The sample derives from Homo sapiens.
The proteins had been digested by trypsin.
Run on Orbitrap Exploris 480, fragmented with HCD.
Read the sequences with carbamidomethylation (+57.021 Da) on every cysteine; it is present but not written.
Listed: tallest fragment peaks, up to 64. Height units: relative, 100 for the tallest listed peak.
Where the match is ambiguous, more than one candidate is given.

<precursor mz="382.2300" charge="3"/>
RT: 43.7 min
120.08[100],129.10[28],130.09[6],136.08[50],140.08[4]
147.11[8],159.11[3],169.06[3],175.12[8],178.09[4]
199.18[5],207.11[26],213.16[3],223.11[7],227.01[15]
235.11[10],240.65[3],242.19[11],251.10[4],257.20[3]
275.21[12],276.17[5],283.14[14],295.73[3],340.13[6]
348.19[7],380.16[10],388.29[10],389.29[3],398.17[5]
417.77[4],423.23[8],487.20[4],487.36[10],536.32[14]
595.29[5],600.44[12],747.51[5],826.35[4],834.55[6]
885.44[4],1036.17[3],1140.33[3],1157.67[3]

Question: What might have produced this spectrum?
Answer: FYSFLVLKK, 99%

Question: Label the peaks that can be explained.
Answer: y1 147.11 | y2 275.21 | y3 388.29 | y4 487.36 | y5 600.44 | y6 747.51 | y7 834.55 | y7^2 417.77 | b3 398.17 | y1-18 129.10 | y1-17 130.09 | y2-18 257.20 | b3-18 380.16 | a2 283.14 | internal-SF-28 207.11 | internal-LV 213.16 | internal-YS-28 223.11 | internal-SF 235.11 | internal-LK 242.19 | internal-YS 251.10 | internal-SFL 348.19 | F immonium 120.08 | Y immonium 136.08

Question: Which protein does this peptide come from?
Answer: Double-strand-break repair protein rad21-like protein 1 (RAD21L1, Q9H4I0), residues 522 to 530 (shared; other genes: 1).

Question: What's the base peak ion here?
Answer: m/z: 120.08 | Ion: F immonium | Description: the immonium ion of phenylalanine

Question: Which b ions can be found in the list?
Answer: b3.